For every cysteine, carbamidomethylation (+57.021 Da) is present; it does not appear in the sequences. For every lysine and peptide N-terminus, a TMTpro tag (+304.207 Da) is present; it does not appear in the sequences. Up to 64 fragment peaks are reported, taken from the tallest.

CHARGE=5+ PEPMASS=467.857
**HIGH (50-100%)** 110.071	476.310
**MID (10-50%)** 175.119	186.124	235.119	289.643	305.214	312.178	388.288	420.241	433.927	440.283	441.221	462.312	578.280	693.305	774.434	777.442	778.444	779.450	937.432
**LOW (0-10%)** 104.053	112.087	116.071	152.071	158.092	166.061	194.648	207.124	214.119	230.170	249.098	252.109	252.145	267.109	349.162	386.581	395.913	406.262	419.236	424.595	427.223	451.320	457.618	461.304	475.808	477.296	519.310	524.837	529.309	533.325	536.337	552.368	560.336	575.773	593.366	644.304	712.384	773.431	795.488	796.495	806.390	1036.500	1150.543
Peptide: DVKPHNVMIDHEHR
Conf.: 99%
PTMs: only the fixed ones; Backbone bonds with an ion: 13 of 13; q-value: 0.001; Species: Mus musculus
Annotation:
175.119	y1
312.178	y2
441.221	y3
578.280	y4
289.643	y4++
693.305	y5
806.390	y6
937.432	y7
1036.500	y8
1150.543	y9
575.773	y9++
644.304	y10++
420.241	b1
519.310	b2
476.310	b3++
524.837	b4++
593.366	b5++
395.913	b5+++
433.927	b6+++
158.092	y1-NH3
186.124	int NV-CO
207.124	int PH-CO
214.119	int NV
235.119	int PH
249.098	int HE-H2O
252.109	int HN
267.109	int HE
349.162	int PHN
104.053	immonium M
110.071	immonium H
112.087	immonium R-NH3
305.214	intact tag

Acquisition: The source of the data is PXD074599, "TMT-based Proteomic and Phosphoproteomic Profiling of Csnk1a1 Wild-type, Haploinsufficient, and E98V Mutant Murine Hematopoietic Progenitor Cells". Taxon: Mus musculus. SDS lysis, PAC/SP3 Lys-C/trypsin digestion, TMTpro 16-plex labelling and pooling, Ti-IMAC phosphoenrichment, high-pH fractionation (46 proteome or 12 phospho fractions), Evosep One 60 SPD, Orbitrap Exploris 480 positive Top10 DDA with HCD. Peptides were generated by digestion with trypsin. Note that the data were acquired on Orbitrap Exploris 480 with HCD fragmentation.